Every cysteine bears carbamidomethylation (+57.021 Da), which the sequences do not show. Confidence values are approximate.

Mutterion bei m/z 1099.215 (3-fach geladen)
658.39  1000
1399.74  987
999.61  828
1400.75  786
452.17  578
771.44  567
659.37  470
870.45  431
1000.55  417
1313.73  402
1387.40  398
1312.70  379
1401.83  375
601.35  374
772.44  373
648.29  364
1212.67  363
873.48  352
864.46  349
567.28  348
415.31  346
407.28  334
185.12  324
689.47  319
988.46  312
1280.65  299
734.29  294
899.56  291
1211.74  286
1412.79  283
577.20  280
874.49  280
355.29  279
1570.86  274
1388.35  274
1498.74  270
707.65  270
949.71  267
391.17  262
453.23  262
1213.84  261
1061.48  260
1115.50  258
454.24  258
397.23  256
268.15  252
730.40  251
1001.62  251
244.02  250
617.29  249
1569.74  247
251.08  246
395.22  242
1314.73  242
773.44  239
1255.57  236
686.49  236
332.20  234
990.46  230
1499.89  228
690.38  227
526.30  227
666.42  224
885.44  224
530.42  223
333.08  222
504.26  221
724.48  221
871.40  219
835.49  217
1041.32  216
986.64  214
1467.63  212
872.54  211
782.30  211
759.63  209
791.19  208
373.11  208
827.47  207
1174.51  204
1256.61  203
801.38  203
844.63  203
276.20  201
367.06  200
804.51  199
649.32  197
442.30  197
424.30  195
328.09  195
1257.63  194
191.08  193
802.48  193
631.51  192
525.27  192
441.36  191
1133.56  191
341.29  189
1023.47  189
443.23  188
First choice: MFQSTAGSGGVQEDALM(ox)AVSTLVEVLGGEFLK(+8) (99%)
Mods: oxidation on M17 and a heavy SILAC label on K32; Chemical formula: C137[13C]6H231N33[15N]2O49S2; Monoisotopic mass: 3294.6243 Da; Intensity explained: 37%; Cleavages seen: 15 of 31; From protein: Importin subunit beta-1 (KPNB1, Q14974)
Explained peaks: 251.08 [a2], 268.15 [y2], 397.23 [y3-H2O], 407.28 [b3], 415.31 [y3], 526.30 [y4-H2O], 601.35 [y5], 648.29 [b6-H2O], 649.32 [b6-H2O isotope], 658.39 [y6], 659.37 [y6 isotope], 666.42 [b6], 771.44 [y7], 782.30 [a8], 870.45 [y8], 871.40 [y8 isotope], 899.56 [b18²⁺], 999.61 [y9], 1000.55 [y9 isotope], 1023.47 [b11], 1133.56 [b12-H2O], 1211.74 [y11], 1280.65 [b13], 1312.70 [y12], 1399.74 [y13], 1400.75 [y13 isotope], 1498.74 [y14], 1499.89 [y14 isotope]

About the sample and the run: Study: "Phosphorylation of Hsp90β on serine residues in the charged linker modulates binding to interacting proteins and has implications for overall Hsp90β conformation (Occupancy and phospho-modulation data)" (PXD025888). The sample originates from Homo sapiens. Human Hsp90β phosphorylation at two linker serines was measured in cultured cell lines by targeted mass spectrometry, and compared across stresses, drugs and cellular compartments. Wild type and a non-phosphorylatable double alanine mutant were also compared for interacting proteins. Analysis was carried out on Orbitrap Fusion. Fragment m/z values are accurate only to about 0.5.